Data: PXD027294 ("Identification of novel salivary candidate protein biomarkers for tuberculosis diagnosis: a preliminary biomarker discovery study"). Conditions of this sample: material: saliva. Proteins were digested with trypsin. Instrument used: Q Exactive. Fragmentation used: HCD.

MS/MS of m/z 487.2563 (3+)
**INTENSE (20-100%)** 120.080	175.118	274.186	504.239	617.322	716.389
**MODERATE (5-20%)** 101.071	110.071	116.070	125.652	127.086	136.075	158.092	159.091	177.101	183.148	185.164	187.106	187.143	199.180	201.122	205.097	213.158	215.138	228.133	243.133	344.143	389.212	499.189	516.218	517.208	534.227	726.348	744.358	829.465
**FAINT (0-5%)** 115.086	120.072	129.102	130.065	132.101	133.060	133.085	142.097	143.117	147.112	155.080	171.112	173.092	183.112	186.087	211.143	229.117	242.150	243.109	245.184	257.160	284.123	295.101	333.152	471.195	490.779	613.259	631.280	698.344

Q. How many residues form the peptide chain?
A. It contains 14 residues.

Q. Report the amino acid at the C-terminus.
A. Arginine, written R.

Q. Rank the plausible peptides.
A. FGQGSGPIVLDDVR, probability 99%

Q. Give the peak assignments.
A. Q immonium = 101.071; F immonium = 120.080; internal GP-CO = 127.086; internal GP = 155.080; y1-NH3 = 158.092; y1 = 175.118; a2 = 177.101; internal PI-CO = 183.148; internal IV-CO = 185.164; internal GQ = 186.087; internal LD-CO = 201.122; b2 = 205.097; internal PI = 211.143; internal IV = 213.158; internal LD = 229.117; internal GQG = 243.109; y2-NH3 = 257.160; y2 = 274.186; b3 = 333.152; internal LDD = 344.143; y3 = 389.212; y4 = 504.239; b6-H2O = 516.218; b6 = 534.227; y5 = 617.322; b7 = 631.280; y6 = 716.389; b8-H2O = 726.348; b8 = 744.358; y7 = 829.465

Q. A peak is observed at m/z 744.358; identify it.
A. The peak at m/z 744.358 comes from b8, that is, the first 8 residues (FGQGSGPI), charge 1+.

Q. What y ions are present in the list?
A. y1, y2, y3, y4, y5, y6 and y7.

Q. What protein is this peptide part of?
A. Scavenger receptor cysteine-rich domain-containing protein DMBT1 (DMBT1, Q9UGM3), residues 289 to 302.

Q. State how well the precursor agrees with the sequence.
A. The calculated m/z equals 487.2562; accordingly, the error equals +0.3 ppm.